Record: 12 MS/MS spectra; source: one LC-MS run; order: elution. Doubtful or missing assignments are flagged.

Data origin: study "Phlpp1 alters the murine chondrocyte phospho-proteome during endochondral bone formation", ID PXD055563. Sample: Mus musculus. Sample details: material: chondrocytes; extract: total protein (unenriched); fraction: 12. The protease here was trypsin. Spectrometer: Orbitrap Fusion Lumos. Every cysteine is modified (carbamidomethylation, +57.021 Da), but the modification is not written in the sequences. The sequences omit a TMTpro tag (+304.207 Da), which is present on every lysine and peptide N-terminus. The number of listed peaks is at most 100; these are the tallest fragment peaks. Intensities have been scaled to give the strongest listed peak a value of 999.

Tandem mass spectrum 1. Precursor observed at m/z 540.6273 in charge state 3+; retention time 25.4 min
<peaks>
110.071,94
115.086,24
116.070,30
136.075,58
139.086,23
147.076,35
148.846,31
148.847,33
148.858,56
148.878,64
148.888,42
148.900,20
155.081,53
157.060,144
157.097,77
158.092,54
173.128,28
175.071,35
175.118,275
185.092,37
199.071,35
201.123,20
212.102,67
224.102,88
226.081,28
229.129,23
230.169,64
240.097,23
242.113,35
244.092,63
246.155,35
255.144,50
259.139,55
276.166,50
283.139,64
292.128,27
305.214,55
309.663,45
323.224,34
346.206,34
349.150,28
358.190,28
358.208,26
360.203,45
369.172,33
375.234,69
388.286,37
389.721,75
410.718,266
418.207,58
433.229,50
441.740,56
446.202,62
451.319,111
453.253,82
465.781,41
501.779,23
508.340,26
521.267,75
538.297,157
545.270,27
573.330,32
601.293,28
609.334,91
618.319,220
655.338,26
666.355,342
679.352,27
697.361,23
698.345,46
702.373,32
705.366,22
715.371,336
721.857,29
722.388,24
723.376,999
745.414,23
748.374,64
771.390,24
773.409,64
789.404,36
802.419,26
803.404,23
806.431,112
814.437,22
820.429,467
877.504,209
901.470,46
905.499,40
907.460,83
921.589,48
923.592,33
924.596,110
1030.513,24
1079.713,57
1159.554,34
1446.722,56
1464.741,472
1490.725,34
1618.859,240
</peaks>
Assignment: REESVPPSSTAR
Certainty: 99%
Order not fixed by the main ion series: S8-T10
Matched peaks: 723.376 -> b11²⁺, 715.371 -> y7, 175.118 -> y1, 618.319 -> y6, 877.504 -> a5, 806.431 -> b4, 453.253 -> b5²⁺, 521.267 -> y5, 305.214 -> cleaved tag, 158.092 -> y1-NH3, 901.470 -> y9, 698.345 -> y7-NH3, 309.663 -> y6²⁺, 360.203 -> b3²⁺, 905.499 -> b5, 789.404 -> b4-NH3, 246.155 -> y2, 1159.554 -> y11, 702.373 -> b3-NH3, 573.330 -> b2-NH3, 601.293 -> y6-NH3, 358.190 -> y7²⁺, 679.352 -> b10-NH3²⁺, 1030.513 -> y10, 697.361 -> y7-H2O, 501.779 -> b6²⁺, 229.129 -> y2-NH3, 814.437 -> y8

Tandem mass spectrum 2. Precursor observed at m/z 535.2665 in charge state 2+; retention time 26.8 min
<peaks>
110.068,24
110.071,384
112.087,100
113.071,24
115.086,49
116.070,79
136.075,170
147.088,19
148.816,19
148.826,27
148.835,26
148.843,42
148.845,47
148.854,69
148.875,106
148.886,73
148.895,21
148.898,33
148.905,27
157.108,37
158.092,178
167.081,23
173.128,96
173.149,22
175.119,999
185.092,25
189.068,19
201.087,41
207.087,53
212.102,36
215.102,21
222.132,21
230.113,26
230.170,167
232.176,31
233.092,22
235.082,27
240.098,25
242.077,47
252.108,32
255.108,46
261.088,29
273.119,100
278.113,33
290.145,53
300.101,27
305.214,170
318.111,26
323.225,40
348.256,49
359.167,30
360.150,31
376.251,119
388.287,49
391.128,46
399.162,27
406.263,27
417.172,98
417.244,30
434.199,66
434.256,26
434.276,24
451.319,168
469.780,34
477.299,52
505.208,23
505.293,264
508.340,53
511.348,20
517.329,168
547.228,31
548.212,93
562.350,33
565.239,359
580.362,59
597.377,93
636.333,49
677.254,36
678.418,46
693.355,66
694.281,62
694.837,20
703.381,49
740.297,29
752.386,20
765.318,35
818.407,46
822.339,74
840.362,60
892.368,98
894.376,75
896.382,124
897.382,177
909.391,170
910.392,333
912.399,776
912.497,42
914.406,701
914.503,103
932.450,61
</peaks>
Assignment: AEMGSDR
Certainty: 99%
Order not fixed by the main ion series: none
Matched peaks: 175.119 -> y1, 565.239 -> y5, 505.293 -> b2, 158.092 -> y1-NH3, 305.214 -> cleaved tag, 376.251 -> b1, 112.087 -> imm. R-NH3, 273.119 -> y2-NH3, 417.172 -> y4-NH3, 548.212 -> y5-NH3, 693.355 -> b4, 434.199 -> y4, 694.281 -> y6, 290.145 -> y2, 477.299 -> a2, 636.333 -> b3, 348.256 -> a1, 391.128 -> int. MGSD, 157.108 -> y1-H2O, 677.254 -> y6-NH3, 547.228 -> y5-H2O, 360.150 -> y3-NH3, 359.167 -> y3-H2O, 300.101 -> int. EMG-H2O, 318.111 -> int. EMG

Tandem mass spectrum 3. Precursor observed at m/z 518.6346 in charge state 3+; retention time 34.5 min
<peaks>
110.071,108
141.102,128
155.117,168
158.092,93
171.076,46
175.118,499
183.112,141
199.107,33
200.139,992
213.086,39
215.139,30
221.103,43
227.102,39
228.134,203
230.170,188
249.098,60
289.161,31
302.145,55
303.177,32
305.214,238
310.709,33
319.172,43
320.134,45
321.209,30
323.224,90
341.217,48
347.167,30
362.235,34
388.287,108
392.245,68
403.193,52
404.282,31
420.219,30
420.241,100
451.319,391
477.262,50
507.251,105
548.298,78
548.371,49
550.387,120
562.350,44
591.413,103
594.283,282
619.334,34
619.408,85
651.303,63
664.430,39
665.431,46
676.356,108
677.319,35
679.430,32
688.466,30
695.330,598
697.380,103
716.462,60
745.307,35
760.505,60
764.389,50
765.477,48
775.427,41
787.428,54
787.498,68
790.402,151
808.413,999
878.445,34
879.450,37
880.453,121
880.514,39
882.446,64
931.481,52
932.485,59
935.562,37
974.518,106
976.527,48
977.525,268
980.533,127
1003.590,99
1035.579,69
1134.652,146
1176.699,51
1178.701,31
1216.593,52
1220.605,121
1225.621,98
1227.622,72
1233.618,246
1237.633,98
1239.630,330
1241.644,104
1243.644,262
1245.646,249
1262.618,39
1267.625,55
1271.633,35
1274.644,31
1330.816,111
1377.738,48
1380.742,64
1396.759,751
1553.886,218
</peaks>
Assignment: DGAAGVKGDR
Certainty: 90%
Order not fixed by the main ion series: G8-D9
Matched peaks: 175.118 -> y1, 305.214 -> cleaved tag, 1553.886 -> p, 1134.652 -> y9, 676.356 -> b5, 420.241 -> b1, 158.092 -> y1-NH3, 548.298 -> b3, 392.245 -> a1, 477.262 -> b2, 775.427 -> b6, 935.562 -> y6, 619.334 -> b4, 347.167 -> y3

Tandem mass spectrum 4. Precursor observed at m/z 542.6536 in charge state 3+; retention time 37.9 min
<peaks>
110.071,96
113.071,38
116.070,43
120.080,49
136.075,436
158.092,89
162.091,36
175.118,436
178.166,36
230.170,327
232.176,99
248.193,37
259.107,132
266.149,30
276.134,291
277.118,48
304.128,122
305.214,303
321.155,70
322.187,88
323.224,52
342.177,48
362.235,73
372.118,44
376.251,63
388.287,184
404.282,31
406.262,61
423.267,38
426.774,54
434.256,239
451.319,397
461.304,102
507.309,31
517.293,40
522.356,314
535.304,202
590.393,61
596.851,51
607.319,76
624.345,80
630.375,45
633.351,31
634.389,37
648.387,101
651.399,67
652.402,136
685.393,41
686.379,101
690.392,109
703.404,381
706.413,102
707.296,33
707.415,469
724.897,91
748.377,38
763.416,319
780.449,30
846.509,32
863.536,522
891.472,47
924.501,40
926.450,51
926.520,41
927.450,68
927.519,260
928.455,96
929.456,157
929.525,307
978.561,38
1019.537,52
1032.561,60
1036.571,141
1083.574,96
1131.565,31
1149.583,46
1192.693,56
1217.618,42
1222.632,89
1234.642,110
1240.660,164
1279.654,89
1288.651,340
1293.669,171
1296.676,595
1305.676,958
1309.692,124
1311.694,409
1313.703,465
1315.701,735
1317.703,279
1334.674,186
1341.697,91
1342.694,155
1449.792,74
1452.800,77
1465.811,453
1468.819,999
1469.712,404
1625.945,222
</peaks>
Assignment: ETLDQQKR
Certainty: 90%
Order not fixed by the main ion series: none
Matched peaks: 863.536 -> y4, 175.118 -> y1, 763.416 -> b4, 305.214 -> cleaved tag, 434.256 -> b1, 1625.945 -> p, 535.304 -> b2, 648.387 -> b3, 158.092 -> y1-NH3, 406.262 -> a1, 590.393 -> y2-NH3, 1192.693 -> y7, 1019.537 -> b6, 596.851 -> y7²⁺, 891.472 -> b5, 630.375 -> b3-H2O, 517.293 -> b2-H2O, 978.561 -> y5, 846.509 -> y4-NH3, 507.309 -> a2

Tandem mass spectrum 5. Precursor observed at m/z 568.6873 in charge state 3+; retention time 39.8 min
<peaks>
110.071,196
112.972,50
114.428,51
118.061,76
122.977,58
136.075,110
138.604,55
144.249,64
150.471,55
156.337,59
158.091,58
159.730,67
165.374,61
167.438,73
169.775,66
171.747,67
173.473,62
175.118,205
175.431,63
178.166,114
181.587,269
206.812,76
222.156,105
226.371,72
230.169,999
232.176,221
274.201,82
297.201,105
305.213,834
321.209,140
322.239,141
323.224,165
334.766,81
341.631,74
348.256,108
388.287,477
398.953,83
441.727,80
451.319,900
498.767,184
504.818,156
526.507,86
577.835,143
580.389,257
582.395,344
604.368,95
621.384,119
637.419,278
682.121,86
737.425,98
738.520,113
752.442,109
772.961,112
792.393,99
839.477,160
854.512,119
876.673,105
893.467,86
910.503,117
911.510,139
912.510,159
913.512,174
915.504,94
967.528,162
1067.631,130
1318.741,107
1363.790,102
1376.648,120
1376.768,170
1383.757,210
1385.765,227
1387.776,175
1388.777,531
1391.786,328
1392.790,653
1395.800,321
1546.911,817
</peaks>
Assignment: KQSDSVK
Certainty: 90%
Order not fixed by the main ion series: none
Matched peaks: 451.319 -> y1, 305.213 -> cleaved tag, 637.419 -> y3, 967.528 -> y6, 839.477 -> y5, 577.835 -> b5²⁺, 1067.631 -> b4, 752.442 -> y4

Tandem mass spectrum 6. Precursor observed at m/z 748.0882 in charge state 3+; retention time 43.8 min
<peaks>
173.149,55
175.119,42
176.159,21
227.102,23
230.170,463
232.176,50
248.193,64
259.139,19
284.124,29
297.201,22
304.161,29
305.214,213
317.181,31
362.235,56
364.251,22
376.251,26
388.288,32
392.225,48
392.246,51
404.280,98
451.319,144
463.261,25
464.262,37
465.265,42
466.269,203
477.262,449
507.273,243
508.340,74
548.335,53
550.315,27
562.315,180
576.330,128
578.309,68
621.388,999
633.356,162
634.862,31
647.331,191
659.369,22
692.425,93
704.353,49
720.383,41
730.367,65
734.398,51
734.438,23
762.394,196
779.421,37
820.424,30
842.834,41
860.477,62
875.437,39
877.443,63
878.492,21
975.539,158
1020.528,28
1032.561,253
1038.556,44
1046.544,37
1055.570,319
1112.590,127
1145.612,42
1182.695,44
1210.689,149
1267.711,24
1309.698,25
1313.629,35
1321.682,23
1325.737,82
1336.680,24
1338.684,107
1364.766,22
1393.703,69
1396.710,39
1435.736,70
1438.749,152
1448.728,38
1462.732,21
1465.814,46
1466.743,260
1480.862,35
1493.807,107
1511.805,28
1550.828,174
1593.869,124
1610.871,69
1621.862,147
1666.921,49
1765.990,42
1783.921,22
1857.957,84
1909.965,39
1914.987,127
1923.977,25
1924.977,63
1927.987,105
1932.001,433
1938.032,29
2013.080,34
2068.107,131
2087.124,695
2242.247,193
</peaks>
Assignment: GEKGETGPEGSPGK
Certainty: 70%
Not ruled out: GEKGETGEPGSPGK [5%]; another sequence or form [25%]
Matched peaks (best match): 1032.561 -> y8, 305.214 -> cleaved tag, 2242.247 -> p, 1550.828 -> b10, 975.539 -> y7, 1210.689 -> b6, 451.319 -> y1, 1493.807 -> b9, 692.425 -> y4, 508.340 -> y2, 860.477 -> y6-H2O, 362.235 -> b1, 1465.814 -> a9, 1182.695 -> a6, 1267.711 -> b7, 1364.766 -> b8, 878.492 -> y6

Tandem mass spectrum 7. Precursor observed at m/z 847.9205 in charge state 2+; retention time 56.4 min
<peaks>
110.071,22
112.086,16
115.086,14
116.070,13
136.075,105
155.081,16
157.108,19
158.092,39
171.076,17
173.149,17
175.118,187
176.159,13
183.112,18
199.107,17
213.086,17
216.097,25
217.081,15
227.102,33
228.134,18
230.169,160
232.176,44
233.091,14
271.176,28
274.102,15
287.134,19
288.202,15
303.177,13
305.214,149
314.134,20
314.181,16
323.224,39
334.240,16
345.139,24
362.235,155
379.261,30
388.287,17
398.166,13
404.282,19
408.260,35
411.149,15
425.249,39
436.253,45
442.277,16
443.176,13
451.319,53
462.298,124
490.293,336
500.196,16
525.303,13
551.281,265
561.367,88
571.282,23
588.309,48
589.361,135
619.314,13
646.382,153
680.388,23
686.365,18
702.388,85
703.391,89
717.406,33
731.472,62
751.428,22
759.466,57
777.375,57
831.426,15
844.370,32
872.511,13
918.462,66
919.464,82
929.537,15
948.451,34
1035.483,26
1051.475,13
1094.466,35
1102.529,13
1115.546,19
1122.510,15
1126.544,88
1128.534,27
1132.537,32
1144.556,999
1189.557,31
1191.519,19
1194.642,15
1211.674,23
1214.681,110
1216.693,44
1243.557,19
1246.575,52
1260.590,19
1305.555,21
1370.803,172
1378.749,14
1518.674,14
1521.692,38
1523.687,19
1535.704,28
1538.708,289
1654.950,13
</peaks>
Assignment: MDPESEGASQALR
Certainty: 99%
Order not fixed by the main ion series: P3-E4, G7-A11
Matched peaks: 1144.556 -> y11, 551.281 -> b2, 175.118 -> y1, 305.214 -> cleaved tag, 1126.544 -> y11-H2O, 702.388 -> y7, 918.462 -> y9, 777.375 -> b4, 436.253 -> b1, 158.092 -> y1-NH3, 408.260 -> a1, 271.176 -> y2-NH3, 216.097 -> int. GAS, 345.139 -> int. SEGA, 314.134 -> int. PES, 287.134 -> int. ASQ, 157.108 -> y1-H2O, 314.181 -> y6-H2O²⁺, 500.196 -> int. PESEG, 112.086 -> imm. R-NH3, 274.102 -> int. SEG, 831.426 -> y8, 288.202 -> y2, 443.176 -> int. PESE

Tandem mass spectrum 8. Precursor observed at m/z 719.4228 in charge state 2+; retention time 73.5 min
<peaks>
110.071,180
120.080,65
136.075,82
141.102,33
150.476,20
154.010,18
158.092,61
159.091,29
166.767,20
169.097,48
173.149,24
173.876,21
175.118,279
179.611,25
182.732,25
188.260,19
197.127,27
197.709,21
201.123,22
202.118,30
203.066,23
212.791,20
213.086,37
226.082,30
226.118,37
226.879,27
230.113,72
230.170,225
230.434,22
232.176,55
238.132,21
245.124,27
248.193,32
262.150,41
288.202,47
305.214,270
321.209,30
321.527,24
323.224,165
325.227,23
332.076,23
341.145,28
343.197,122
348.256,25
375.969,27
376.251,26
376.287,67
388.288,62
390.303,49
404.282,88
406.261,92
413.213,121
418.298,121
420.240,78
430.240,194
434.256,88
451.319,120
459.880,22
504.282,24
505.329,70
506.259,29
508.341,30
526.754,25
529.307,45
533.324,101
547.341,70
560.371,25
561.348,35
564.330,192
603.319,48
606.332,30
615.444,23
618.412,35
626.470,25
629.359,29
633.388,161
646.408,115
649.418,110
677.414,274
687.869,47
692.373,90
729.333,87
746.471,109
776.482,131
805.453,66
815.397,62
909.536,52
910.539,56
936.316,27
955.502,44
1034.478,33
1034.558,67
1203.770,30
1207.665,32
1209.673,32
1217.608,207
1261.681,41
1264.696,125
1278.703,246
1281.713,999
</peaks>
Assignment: VTQLYVPASR
Certainty: 99%
Order not fixed by the main ion series: P7-A8
Matched peaks: 175.118 -> y1, 305.214 -> cleaved tag, 430.240 -> y4, 633.388 -> b3, 343.197 -> int. TQL, 413.213 -> y4-NH3, 746.471 -> b4, 692.373 -> y6, 404.282 -> b1, 136.075 -> imm. Y, 505.329 -> b2, 376.287 -> a1, 1034.558 -> y9, 805.453 -> y7, 158.092 -> y1-NH3, 910.539 -> b5 isotope, 909.536 -> b5, 529.307 -> y5, 262.150 -> y2, 506.259 -> int. TQLY, 245.124 -> y2-NH3, 504.282 -> int. QLYV

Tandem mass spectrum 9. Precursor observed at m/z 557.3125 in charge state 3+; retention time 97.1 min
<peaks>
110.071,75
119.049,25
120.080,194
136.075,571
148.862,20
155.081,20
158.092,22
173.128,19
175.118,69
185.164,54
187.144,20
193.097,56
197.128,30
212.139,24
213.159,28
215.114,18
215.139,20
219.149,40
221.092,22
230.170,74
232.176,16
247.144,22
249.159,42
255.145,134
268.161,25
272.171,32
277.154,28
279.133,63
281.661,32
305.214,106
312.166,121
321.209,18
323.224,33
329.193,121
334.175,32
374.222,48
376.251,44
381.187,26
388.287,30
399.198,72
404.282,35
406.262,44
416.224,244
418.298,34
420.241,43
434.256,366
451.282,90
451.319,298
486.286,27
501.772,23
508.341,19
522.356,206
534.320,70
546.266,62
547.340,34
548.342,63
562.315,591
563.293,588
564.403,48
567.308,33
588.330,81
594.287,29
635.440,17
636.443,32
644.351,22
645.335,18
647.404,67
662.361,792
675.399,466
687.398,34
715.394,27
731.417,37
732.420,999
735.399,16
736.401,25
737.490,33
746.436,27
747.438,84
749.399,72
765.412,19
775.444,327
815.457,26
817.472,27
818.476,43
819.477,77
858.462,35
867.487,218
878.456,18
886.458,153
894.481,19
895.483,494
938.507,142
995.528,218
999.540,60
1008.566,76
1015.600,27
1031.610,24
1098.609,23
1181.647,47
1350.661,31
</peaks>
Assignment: EQLGYIVFSGPR
Certainty: 99%
Order not fixed by the main ion series: none
Matched peaks: 732.420 -> b4, 662.361 -> y6, 562.315 -> b2, 563.293 -> y5, 136.075 -> imm. Y, 895.483 -> b5, 675.399 -> b3, 434.256 -> b1, 775.444 -> y7, 416.224 -> y4, 867.487 -> a5, 995.528 -> y9, 120.080 -> imm. F, 938.507 -> y8, 255.145 -> y2-NH3, 312.166 -> y3-NH3, 329.193 -> y3, 305.214 -> cleaved tag, 1008.566 -> b6, 399.198 -> y4-NH3, 534.320 -> a2, 175.118 -> y1, 647.404 -> a3, 546.266 -> y5-NH3, 193.097 -> int. GY-CO, 185.164 -> int. IV-CO, 406.262 -> a1, 249.159 -> int. YI-CO, 219.149 -> int. VF-CO, 272.171 -> y2, 334.175 -> int. LGY, 213.159 -> int. IV, 277.154 -> int. YI, 715.394 -> b4-NH3, 158.092 -> y1-NH3, 644.351 -> y6-H2O, 221.092 -> int. GY, 247.144 -> int. VF, 155.081 -> int. GP, 645.335 -> y6-NH3, 878.456 -> b5-NH3
Looks chimeric with: EIQAALTLAK (3+, m/z 556.02): 451.319 -> y1, 522.356 -> y2, 547.340 -> b2, 635.440 -> y3, 746.436 -> b4, 817.472 -> b5, 1031.610 -> b7

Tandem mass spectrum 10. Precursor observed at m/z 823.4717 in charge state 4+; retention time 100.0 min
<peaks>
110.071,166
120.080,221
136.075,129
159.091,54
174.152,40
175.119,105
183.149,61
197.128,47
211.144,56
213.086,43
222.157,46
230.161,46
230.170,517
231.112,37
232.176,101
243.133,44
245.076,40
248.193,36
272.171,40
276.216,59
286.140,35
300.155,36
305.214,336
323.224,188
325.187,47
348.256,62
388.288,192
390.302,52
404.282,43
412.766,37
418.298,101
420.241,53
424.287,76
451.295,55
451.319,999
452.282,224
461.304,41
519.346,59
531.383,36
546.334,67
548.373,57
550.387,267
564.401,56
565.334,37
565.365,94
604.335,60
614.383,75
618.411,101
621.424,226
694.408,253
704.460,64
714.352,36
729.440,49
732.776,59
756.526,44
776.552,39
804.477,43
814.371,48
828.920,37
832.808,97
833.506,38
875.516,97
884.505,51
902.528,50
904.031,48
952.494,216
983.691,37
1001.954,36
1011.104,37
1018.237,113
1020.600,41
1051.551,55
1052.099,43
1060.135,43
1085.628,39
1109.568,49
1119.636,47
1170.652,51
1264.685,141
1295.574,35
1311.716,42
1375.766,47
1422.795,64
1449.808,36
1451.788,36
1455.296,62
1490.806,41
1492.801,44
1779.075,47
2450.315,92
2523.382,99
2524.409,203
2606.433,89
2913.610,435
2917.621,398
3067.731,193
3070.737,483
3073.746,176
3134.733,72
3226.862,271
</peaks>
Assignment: FLEEEVRPLLKPYGNEM[Oxidation]AVK
Certainty: 99%
Order not fixed by the main ion series: P8-M17
Matched peaks: 451.319 -> y1, 305.214 -> cleaved tag, 550.387 -> y2, 694.408 -> b3, 621.424 -> y3, 452.282 -> b1, 120.080 -> imm. F, 952.494 -> b5, 1264.685 -> y9-CH4SO, 136.075 -> imm. Y, 565.365 -> b2, 2606.433 -> b17-CH4SO, 424.287 -> a1, 704.460 -> y4-CH4SO, 604.335 -> b7²⁺, 1051.551 -> b6, 756.526 -> int. PLLK, 833.506 -> y5-CH4SO

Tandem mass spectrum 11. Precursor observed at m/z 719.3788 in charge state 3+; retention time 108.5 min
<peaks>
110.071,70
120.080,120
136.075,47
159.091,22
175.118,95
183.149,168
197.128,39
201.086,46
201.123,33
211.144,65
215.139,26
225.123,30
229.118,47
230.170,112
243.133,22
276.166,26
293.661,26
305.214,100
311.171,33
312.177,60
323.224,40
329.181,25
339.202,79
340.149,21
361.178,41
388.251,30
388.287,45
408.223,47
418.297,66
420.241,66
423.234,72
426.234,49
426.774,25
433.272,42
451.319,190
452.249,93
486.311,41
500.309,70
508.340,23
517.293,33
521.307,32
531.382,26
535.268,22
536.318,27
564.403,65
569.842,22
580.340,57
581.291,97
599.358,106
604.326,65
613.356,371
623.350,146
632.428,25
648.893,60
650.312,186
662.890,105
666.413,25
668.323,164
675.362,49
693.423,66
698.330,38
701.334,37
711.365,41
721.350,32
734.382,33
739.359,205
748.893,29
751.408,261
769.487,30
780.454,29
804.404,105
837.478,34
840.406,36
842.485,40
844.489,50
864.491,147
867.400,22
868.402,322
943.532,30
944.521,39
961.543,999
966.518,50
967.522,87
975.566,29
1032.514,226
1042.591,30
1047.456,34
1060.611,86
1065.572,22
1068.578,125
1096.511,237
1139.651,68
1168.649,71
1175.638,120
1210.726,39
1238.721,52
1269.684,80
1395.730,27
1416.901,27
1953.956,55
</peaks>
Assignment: M[Oxidation]ESAELDVPIQSIFTR
Certainty: 99%
Order not fixed by the main ion series: none
Matched peaks: 961.543 -> y8, 868.402 -> b5, 751.408 -> y6, 1096.511 -> b7, 1032.514 -> b7-CH4SO, 739.359 -> b4, 650.312 -> b3-H2O, 183.149 -> int. PI-CO, 668.323 -> b3, 864.491 -> y7, 623.350 -> y5, 1175.638 -> y10, 120.080 -> imm. F, 804.404 -> b5-CH4SO, 305.214 -> cleaved tag, 581.291 -> b2, 175.118 -> y1, 452.249 -> b1, 1060.611 -> y9, 339.202 -> int. PIQ, 423.234 -> y3, 604.326 -> b3-CH4SO, 211.144 -> int. PI, 312.177 -> y5²⁺, 426.234 -> int. PIQS, 675.362 -> b4-CH4SO, 229.118 -> int. LD, 201.086 -> int. AE, 711.365 -> a4, 197.128 -> int. VP, 944.521 -> y8-NH3, 840.406 -> a5, 734.382 -> y6-NH3, 311.171 -> int. IQS-H2O, 201.123 -> int. SI, 517.293 -> b2-CH4SO, 721.350 -> b4-H2O, 225.123 -> int. EL-H2O, 943.532 -> y8-H2O, 536.318 -> y4, 276.166 -> y2, 215.139 -> int. EL-CO, 329.181 -> int. IQS, 243.133 -> int. EL

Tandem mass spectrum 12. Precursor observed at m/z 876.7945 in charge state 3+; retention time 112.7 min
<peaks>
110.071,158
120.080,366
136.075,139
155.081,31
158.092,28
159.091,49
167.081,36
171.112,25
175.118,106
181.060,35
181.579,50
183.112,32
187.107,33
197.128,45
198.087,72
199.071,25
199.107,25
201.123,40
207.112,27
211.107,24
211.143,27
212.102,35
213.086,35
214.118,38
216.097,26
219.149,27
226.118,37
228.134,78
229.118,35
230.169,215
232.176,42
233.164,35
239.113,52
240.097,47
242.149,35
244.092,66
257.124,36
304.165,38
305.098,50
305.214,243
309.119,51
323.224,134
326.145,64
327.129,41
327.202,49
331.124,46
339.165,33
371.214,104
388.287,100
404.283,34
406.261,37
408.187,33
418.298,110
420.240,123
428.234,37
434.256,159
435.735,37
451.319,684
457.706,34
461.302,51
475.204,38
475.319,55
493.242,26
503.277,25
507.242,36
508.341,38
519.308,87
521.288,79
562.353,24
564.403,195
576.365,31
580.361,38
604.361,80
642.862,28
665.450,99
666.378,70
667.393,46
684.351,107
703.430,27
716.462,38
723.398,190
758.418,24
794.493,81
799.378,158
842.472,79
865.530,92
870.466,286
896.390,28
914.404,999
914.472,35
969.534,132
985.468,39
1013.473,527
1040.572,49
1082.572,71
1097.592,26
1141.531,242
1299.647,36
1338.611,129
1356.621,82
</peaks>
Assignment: ESYDDVQQSFFLAETLK
Certainty: 99%
Order not fixed by the main ion series: Q8-S9, F10-L12
Matched peaks: 914.404 -> b5, 451.319 -> y1, 1013.473 -> b6, 120.080 -> imm. F, 305.214 -> cleaved tag, 1141.531 -> b7, 564.403 -> y2, 434.256 -> b1, 799.378 -> b4, 136.075 -> imm. Y, 1338.611 -> b9-H2O, 684.351 -> b3, 665.450 -> y3, 865.530 -> y5, 1356.621 -> b9, 794.493 -> y4, 521.288 -> b2, 228.134 -> int. VQ, 198.087 -> int. QS-H2O, 406.261 -> a1, 257.124 -> int. QQ, 896.390 -> b5-H2O, 216.097 -> int. QS, 503.277 -> b2-H2O